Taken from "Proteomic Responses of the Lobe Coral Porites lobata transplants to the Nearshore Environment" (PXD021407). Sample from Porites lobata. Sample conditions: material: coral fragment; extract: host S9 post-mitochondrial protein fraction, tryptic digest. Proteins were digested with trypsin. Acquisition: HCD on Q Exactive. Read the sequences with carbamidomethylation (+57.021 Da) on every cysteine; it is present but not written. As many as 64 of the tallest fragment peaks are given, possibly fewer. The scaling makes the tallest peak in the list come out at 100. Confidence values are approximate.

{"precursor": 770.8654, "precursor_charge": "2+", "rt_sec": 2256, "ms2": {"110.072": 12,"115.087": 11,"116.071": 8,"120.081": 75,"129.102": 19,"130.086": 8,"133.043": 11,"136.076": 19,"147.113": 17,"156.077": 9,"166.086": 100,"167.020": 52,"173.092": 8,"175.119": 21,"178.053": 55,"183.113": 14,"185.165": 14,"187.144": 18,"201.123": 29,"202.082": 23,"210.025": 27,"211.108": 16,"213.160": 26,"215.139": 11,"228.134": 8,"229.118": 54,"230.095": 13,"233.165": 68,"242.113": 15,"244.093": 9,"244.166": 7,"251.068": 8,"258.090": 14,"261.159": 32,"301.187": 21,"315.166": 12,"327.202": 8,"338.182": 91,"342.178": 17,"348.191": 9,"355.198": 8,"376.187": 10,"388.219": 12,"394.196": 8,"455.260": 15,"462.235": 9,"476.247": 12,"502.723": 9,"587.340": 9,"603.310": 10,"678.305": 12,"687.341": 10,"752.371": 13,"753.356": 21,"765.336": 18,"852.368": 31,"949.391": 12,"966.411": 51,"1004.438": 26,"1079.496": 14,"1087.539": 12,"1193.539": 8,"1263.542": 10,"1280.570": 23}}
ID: FLSNLNSSSDNNTK, 0.99
Modifications: none | Formula: C63H101N19O26 | Monoisotopic mass: 1539.7165 Da | Precursor neutral mass: 1539.716 Da
Fragment assignments:
120.08: immonium F
129.10: y1-H2O
130.09: y1-NH3
147.11: y1
233.17: a2
261.16: b2
315.17: int LSN
342.18: int NLN
348.19: b3
462.24: b4
476.25: y4
678.31: y6
765.34: y7
852.37: y8
949.39: y9-NH3
966.41: y9
1079.50: y10
1193.54: y11
1263.54: y12-NH3
1280.57: y12